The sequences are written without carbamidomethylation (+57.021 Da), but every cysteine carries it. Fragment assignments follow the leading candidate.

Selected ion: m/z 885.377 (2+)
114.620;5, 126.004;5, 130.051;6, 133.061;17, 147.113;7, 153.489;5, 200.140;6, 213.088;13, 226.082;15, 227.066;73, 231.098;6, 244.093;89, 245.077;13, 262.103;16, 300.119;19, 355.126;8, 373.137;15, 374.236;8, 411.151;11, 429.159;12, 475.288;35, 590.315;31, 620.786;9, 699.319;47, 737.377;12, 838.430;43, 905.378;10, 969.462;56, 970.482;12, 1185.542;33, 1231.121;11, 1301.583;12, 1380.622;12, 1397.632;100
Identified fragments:
130.05: b1
147.11: y1
213.09: int. PD
227.07: b2-H2O
244.09: int. DQ
245.08: b2
300.12: int. PDS
355.13: b3-H2O
373.14: b3
374.24: y3
429.16: int. PDSE
475.29: y4
590.32: y5
699.32: y12²⁺
737.38: y6
838.43: y7
969.46: y8
1185.54: y10
1380.62: y12-NH3
1397.63: y12
Peptide call: (ac)-SDQPDSEMTFDTNIK (prob. 99%)
Modified residues: acetylation on the N-terminus | Elemental formula: C73H112N18O31S | Monoisotopic mass: 1768.7462 Da | Share of listed intensity explained: 82% | Measured neutral mass: 1768.739 Da | Residues the ladder does not order: P4-D5, S6-E7, N13-I14

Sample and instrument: The sample is from Homo sapiens. Peptides were fragmented with HCD.